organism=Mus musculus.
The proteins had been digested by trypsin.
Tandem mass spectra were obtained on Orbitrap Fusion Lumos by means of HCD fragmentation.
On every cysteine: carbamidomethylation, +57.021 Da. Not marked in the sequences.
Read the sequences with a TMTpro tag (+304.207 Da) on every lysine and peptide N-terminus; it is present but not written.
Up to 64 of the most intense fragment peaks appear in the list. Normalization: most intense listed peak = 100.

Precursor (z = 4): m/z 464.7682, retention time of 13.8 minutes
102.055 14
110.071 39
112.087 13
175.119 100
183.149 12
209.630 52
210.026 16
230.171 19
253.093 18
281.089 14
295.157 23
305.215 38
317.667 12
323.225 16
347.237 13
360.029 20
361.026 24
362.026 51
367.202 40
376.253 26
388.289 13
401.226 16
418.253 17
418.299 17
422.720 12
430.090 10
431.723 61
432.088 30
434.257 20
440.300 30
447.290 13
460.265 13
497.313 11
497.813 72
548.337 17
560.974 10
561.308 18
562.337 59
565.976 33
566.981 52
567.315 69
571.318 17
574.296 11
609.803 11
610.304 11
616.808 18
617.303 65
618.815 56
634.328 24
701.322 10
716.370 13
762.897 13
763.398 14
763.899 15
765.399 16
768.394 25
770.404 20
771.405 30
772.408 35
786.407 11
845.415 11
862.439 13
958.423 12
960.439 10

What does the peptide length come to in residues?
A total of 11 residues.

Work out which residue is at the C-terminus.
Arginine (R)

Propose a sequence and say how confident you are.
#1 AAKDEVSESRR: 99%

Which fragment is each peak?
y1 175.119
y3 418.253
y3++ 209.630
y5 634.328
y5++ 317.667
y6++ 367.202
y7 862.439
y7++ 431.723
b1 376.253
b2 447.290
b3++ 440.300
b4++ 497.813
b5++ 562.337
y3-NH3 401.226
y5-NH3 617.303
y6-NH3 716.370
y7-NH3 845.415
y7-H2O++ 422.720
y8-NH3 960.439
prec-H2O++++ 460.265
internal-KD 548.337
immonium E 102.055
immonium R-NH3 112.087
tag ion 305.215